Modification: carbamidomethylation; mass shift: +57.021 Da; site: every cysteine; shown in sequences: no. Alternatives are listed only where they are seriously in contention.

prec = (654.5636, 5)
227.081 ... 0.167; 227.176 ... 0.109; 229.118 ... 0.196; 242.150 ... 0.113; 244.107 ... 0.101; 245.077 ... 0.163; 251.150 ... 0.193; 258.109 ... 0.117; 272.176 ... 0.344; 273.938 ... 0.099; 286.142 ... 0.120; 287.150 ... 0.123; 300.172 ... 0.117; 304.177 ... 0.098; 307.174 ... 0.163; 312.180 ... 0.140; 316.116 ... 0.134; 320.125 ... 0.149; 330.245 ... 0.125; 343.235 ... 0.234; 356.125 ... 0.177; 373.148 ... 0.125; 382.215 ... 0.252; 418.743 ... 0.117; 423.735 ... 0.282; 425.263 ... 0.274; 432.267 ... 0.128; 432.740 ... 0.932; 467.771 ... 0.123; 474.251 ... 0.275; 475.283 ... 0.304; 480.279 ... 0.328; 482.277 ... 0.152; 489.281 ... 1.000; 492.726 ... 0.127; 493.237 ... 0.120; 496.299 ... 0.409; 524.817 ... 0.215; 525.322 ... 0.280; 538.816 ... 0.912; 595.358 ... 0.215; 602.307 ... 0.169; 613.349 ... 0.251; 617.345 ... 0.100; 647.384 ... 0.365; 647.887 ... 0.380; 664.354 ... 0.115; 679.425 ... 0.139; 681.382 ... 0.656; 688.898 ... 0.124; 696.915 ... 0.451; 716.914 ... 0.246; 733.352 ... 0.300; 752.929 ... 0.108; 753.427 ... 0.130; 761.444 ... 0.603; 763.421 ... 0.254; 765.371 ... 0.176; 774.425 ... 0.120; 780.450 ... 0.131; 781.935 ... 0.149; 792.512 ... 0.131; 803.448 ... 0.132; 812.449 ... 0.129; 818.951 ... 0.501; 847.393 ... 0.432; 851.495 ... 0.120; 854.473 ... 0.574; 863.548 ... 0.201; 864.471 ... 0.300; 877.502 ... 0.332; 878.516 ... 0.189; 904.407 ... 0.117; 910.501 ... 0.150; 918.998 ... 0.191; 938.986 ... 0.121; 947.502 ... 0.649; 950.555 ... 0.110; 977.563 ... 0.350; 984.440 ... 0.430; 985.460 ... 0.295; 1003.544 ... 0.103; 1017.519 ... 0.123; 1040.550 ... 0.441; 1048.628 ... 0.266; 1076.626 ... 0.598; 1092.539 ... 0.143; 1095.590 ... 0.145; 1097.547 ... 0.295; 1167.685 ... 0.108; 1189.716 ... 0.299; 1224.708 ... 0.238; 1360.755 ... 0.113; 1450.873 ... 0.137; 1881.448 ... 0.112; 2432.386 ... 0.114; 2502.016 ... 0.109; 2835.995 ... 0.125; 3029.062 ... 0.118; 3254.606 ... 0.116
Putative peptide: IGAIRHDTLVIWGEADEVFRLPVGQALHR - 99%
Formula: C148H234N44O40; Precursor error: +5.7 ppm; Intensity explained: 60%; Protein: Putative 2-hydroxy-6-ketonona-2,4-dienedioate hydrolase (NITMOv2_1094, A0A0K2G9B0); Taxon: Nitrospira moscoviensis; Neutral mass: 3267.782 Da
Peak assignments: 229.118 is int EV; 242.150 is b3; 244.107 is int WG; 245.077 is int DE; 251.150 is int LH; 258.109 is int GEA; 272.176 is int IW-CO; 300.172 is int IW; 304.177 is int FR; 312.180 is y2; 316.116 is int EAD; 382.215 is b7²⁺; 423.735 is b8-H2O²⁺; 425.263 is y3; 432.740 is b8²⁺; 480.279 is b9-H2O²⁺; 489.281 is b9²⁺; 496.299 is y4; 538.816 is b10²⁺; 595.358 is b11²⁺; 647.384 is y11²⁺; 647.887 is y11²⁺ isotope; 664.354 is y6-NH3; 681.382 is y6; 696.915 is y12²⁺; 716.914 is b13²⁺; 752.929 is y13-NH3²⁺; 753.427 is y13-NH3²⁺ isotope; 761.444 is y13²⁺; 763.421 is b7; 780.450 is y7; 818.951 is y14²⁺; 854.473 is y15²⁺; 864.471 is b8; 877.502 is y8; 918.998 is y16²⁺; 938.986 is b17²⁺; 947.502 is y17²⁺; 977.563 is b9; 1040.550 is y18²⁺; 1048.628 is a10; 1076.626 is b10; 1189.716 is b11

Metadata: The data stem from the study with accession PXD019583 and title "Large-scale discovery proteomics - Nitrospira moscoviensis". This sample is of Nitrospira moscoviensis origin. Conditions of this sample: strain: M-1; genome: NZ_CP011801.1; material: cells; medium: NOB mineral salts medium with nitrite; setting: membrane bioreactor, steady state; extract: membrane protein fraction (DDM solubilised). Digest: trypsin. The instrument in this experiment was Q Exactive.